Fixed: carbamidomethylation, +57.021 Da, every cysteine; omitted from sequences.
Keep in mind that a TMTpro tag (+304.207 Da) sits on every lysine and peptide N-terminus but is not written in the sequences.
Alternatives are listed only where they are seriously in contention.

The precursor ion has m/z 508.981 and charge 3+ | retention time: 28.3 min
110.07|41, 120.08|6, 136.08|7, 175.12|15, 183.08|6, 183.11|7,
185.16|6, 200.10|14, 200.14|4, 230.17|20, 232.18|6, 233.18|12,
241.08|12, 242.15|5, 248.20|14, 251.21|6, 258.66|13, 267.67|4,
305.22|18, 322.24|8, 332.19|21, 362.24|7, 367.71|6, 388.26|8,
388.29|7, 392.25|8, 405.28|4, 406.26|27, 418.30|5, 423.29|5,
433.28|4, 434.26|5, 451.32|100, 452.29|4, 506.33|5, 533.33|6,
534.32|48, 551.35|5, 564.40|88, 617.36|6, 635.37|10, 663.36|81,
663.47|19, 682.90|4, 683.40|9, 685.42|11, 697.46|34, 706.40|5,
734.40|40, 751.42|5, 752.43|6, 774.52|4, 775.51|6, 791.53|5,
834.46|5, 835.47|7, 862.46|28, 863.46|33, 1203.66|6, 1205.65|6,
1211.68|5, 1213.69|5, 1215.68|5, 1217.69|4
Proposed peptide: TQEAQVLK (prob. 99%)
Formula: C55[13C]14H119N13[15N]4O20; Monoisotopic mass: 1523.9168 Da; Matched intensity: 53%; Bond coverage: 7 of 7; Measured neutral mass: 1523.921 Da
Peak assignments:
200.10	internal-AQ
305.22	tag ion
406.26	b1
451.32	y1
506.33	a2
534.32	b2
564.40	y2
635.37	a3
663.36	b3
663.47	y3
706.40	a4
734.40	b4
791.53	y4
834.46	a5
862.46	b5

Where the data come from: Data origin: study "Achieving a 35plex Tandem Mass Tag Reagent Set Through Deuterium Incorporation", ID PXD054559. The sample analysed here came from Homo sapiens. Sample details: material: cells. The peptides result from digestion with trypsin. Acquired with HCD fragmentation.